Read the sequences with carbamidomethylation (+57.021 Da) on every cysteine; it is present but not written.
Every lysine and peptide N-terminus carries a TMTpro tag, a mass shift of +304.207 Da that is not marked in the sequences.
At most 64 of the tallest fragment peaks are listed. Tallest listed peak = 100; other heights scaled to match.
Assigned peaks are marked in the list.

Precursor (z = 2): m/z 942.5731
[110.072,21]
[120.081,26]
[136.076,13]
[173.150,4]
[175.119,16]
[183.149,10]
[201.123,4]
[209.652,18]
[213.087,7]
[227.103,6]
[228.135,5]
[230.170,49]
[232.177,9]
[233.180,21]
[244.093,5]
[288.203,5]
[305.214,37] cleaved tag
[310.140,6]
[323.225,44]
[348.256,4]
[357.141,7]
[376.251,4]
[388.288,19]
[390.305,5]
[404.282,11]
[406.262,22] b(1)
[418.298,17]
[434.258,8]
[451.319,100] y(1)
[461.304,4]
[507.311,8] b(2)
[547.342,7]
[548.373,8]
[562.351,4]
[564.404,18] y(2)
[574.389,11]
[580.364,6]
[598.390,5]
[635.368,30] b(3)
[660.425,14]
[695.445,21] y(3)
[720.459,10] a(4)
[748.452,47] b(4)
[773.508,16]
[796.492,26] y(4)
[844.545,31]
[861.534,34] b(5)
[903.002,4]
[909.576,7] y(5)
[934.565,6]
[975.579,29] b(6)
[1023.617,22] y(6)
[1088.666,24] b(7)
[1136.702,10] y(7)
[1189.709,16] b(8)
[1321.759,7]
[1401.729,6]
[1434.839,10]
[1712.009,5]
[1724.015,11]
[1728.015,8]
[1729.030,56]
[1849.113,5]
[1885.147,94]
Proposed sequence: TTQLINITMIK (90%)
Mods: only the fixed ones
Molecular formula: C72[13C]14H152N16[15N]4O23S
Monoisotopic mass: 1883.1411 Da
Share of listed intensity explained: 41%
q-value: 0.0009
From protein: Nuclear mitotic apparatus protein 1 isoform X1 (NUMA1, A0A9F5J818)
Species: Python bivittatus
Precursor neutral mass: 1883.132 Da
Residues the ladder does not order: none

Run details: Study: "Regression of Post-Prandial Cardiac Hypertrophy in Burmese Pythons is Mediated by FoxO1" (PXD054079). The sample comes from Python bivittatus. Sample details: material: heart ventricle tissue; mixed: pooled feeding timepoints (TMT multiplex). The peptides result from digestion with trypsin. Measurements were performed with Q Exactive HF-X as the instrument. Multiply charged fragments may be listed at their singly charged m/z, since the data were charge-deconvoluted.